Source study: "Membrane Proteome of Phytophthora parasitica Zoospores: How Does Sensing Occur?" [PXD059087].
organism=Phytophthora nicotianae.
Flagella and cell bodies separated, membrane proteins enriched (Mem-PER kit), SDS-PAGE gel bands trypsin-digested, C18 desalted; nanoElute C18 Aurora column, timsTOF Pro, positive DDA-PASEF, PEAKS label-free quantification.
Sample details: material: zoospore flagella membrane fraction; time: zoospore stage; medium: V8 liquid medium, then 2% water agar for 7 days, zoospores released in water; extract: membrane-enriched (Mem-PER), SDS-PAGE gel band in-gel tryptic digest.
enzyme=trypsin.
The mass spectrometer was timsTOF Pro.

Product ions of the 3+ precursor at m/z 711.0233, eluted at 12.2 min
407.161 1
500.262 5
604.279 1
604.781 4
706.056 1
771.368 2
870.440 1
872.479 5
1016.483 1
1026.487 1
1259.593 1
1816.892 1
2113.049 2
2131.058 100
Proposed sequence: ASRPTEEVSSTNPFKPNNR, 0.90
Modified residues: none
Precursor mass error: +1.3 ppm
Matched intensity: 92%
Neutral mass: 2130.048 Da
Order not shown by the fragments: A1-R3, P4-E7, S9-N12, P13-K15, P16-R19
Peak identities:
- 500.262: y4
- 771.368: b7
- 870.440: b8
- 872.479: y7
- 1026.487: b10-H2O
- 1259.593: b12
- 1816.892: y16
- 2131.058: prec